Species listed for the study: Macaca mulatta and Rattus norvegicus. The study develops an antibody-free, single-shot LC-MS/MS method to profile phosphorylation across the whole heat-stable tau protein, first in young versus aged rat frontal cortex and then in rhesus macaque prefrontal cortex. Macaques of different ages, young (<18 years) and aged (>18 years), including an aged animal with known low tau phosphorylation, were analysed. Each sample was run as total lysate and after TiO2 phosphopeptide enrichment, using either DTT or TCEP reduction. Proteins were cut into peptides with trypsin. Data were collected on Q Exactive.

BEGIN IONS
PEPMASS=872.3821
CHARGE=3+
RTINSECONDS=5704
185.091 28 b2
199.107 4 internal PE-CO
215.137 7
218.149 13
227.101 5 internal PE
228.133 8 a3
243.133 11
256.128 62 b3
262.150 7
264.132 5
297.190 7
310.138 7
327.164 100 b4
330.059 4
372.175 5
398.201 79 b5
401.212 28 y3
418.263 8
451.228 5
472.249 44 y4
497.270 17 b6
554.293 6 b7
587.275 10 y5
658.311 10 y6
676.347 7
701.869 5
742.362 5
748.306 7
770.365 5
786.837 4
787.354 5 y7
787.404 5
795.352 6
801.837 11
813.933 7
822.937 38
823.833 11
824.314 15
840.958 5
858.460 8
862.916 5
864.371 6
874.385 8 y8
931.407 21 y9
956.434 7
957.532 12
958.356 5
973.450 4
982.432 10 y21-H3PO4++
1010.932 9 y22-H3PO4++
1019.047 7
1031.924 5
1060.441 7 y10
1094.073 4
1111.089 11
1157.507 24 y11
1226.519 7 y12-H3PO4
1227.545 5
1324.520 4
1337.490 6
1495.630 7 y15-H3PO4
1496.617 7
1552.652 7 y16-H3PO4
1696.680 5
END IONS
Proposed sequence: (ac)-AAAAAVGPGLGSGPGDS(ph)PEGSEADAPER [0.98]
Modifications: acetylation on the N-terminus and phosphorylation on S17 | Elemental formula: C104H164N31O46P | Calculated mass: 2614.1184 Da | Precursor error: +2.3 ppm | Share of listed intensity explained: 62% | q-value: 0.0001 | Observed mass: 2614.124 Da